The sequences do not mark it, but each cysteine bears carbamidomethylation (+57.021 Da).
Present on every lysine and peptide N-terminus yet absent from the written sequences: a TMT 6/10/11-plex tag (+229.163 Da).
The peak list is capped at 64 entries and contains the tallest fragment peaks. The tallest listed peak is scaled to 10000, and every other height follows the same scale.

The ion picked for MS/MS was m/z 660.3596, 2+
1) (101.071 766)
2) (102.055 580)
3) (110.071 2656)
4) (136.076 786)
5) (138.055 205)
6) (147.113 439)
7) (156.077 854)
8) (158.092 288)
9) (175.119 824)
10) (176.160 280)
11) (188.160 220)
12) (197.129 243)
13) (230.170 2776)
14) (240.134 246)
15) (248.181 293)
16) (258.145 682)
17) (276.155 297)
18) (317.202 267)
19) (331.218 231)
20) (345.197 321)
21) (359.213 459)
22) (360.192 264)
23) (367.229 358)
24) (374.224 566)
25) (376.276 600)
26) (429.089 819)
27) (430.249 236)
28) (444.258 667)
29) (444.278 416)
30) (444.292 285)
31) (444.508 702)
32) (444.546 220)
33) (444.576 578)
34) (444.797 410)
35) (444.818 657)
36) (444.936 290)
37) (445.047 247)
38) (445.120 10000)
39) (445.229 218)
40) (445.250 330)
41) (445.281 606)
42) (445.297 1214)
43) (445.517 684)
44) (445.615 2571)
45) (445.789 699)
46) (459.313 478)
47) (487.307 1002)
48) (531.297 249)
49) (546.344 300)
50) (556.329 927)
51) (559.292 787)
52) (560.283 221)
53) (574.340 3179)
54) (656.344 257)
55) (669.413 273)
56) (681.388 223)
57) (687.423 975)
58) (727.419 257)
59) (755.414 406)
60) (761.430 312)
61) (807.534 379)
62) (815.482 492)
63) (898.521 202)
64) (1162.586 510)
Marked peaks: 175.119 = y(1) +R, 761.430 = y(6), 359.213 = b(1) +E, 430.249 = b(2) +A, 559.292 = b(3) +E, 656.344 = b(4) +P, 755.414 = b(5) +V, 158.092 = y(1)-NH3, 331.218 = a(1), 531.297 = a(3), 727.419 = a(5), 101.071 = imm Q, 102.055 = imm E, 136.076 = imm Y, 230.170 = intact tag
What it could be:
1. EAEPVYVQR (confidence 70%)
Measured neutral mass: 1318.705 Da

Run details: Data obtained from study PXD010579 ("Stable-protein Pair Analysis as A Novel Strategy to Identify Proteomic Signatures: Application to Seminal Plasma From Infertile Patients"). Sample species: Homo sapiens. The study sought seminal plasma proteome signatures of infertile men grouped by semen parameters (normozoospermic, asthenozoospermic, oligozoospermic, azoospermic; 4 each). It used TMT 10-plex quantification in two multiplex pools, each with 8 patient samples plus a pooled internal control, and analysed stable-protein pairs. The single deposited run is one multiplexed pool mixing several patient groups. The sample: material: seminal plasma. The digest was prepared with trypsin. Instrument: LTQ Orbitrap Velos; fragmentation: HCD.